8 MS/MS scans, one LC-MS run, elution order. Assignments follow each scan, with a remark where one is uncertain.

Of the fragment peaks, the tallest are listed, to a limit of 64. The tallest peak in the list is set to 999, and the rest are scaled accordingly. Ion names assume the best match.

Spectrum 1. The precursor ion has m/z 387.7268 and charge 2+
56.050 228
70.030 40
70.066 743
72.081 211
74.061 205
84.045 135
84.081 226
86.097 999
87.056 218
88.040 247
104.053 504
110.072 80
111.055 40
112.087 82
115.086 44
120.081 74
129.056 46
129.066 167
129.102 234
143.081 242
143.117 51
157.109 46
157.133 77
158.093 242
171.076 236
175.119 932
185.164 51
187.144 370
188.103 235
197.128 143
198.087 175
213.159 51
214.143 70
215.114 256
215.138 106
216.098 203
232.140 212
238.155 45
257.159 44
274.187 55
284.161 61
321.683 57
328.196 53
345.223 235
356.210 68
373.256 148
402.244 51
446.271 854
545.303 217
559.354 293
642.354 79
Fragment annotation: no ion series assigned
Rank 1: not identified

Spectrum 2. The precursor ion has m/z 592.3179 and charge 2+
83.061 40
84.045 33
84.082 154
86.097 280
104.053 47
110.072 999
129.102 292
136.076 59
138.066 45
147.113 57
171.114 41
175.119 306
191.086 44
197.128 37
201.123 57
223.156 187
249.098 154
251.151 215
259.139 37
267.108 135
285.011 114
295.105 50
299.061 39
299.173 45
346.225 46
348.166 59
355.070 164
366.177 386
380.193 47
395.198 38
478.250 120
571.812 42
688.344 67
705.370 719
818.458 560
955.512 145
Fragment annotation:
175.119,y1
478.250,y4
705.370,y6
818.458,y7
955.512,y8
366.177,b3
259.139,y2-NH3
688.344,y6-NH3
348.166,b3-H2O
201.123,a2
223.156,internal HL-CO
249.098,internal EH-H2O
251.151,internal HL
267.108,internal EH
299.173,internal LNA
380.193,internal EHL
84.045,imm E-H2O
86.097,imm L/I
104.053,imm M
110.072,imm H
Rank 1: VEHLLNAMTR
Estimated probability: 85%
Modifications: none
Formula: C50H86N16O15S
Mass error: +2.8 ppm
Cleavages seen: 5 of 9
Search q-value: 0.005

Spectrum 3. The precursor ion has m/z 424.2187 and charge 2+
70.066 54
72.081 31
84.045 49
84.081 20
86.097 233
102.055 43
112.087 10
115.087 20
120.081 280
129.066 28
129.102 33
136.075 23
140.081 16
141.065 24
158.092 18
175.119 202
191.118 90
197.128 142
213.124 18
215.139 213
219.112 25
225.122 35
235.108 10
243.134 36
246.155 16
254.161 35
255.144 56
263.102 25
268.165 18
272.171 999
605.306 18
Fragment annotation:
175.119,y1
272.171,y2
605.306,y5
243.134,b2
158.092,y1-NH3
254.161,y2-H2O
255.144,y2-NH3
225.122,b2-H2O
102.055,a1
215.139,a2
191.118,internal AF-CO
219.112,internal AF
235.108,internal FD-CO
263.102,internal FD
70.066,imm P
84.045,imm E-H2O
86.097,imm L/I
112.087,imm R-NH3
120.081,imm F
Rank 1: ELAFDPR
Estimated probability: 35%

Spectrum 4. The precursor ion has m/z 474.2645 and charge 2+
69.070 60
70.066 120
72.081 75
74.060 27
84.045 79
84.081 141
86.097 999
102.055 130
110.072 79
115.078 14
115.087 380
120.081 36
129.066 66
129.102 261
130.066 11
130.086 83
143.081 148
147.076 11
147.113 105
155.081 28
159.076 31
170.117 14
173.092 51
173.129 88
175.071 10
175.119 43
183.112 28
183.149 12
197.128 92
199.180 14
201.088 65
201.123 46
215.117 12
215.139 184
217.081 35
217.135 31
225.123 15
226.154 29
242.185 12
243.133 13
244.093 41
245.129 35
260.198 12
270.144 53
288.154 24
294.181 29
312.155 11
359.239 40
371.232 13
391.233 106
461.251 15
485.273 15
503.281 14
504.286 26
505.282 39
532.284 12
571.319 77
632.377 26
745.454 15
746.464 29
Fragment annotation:
147.113,y1
294.181,y2
391.233,y3
505.282,y4
201.123,b2
129.102,y1-H2O
130.086,y1-NH3
183.112,b2-H2O
312.155,b3-H2O
173.129,a2
70.066,imm P
84.045,imm E-H2O
84.081,imm K-NH3
86.097,imm L/I
102.055,imm E
120.081,imm F
Rank 1: ISELNPFK
Estimated probability: 75%

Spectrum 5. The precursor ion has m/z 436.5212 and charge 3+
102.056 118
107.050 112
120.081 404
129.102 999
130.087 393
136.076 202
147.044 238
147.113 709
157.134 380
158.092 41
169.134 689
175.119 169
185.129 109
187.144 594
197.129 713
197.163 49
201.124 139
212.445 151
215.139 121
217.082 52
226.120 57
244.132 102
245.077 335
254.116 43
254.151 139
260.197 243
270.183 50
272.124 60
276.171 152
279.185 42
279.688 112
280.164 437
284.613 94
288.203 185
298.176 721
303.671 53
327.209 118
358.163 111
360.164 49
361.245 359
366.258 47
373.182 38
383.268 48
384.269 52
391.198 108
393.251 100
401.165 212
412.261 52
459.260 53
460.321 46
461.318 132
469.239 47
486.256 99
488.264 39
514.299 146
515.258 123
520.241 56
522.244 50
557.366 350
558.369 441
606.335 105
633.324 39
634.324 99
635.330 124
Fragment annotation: no ion series assigned
Rank 1: no peptide assigned

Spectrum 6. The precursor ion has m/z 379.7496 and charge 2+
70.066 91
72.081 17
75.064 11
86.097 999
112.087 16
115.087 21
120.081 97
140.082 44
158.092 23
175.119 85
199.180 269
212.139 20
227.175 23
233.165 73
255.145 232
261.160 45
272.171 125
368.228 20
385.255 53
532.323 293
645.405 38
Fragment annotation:
175.119,y1
532.323,y5
645.405,y6
227.175,b2
158.092,y1-NH3
199.180,a2
86.097,imm L/I
112.087,imm R-NH3
Rank 1: IIAASKR
Estimated probability: 30%

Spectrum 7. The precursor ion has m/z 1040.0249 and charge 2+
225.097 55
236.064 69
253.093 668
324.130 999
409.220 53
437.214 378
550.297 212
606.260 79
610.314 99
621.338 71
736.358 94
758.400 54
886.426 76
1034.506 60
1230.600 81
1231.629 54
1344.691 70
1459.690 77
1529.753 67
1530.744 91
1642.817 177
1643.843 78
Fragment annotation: no ion series assigned
Rank 1: no confident match

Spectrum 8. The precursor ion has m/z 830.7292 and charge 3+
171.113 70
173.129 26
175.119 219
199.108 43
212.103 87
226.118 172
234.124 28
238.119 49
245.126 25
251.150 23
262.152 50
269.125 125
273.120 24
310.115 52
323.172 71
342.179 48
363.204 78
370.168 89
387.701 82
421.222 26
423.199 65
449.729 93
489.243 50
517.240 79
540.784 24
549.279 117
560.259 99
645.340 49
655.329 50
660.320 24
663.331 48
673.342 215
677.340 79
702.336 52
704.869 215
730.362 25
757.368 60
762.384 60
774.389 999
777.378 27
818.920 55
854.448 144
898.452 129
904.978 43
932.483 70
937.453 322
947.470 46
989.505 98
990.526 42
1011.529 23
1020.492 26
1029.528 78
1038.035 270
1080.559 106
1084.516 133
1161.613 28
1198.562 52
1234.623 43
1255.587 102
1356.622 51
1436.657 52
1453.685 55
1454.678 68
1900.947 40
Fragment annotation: no ion series assigned
Rank 1: no peptide assigned

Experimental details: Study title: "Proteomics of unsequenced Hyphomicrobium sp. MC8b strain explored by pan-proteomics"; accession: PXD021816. The sample under study is from Hyphomicrobium sp. MC8b. Cell pellets lysed in LDS buffer with bead beating; short SDS-PAGE, single gel band in-gel trypsin digestion; nanoLC C18 90-min gradient on Q Exactive HF, Top20 data-dependent HCD, label-free quantification. The sample: strain: MC8b; material: cells; medium: mineral minimal medium; time: exponential phase; genome: PRJEB40967. Digestion: trypsin. Instrument: Q Exactive HF.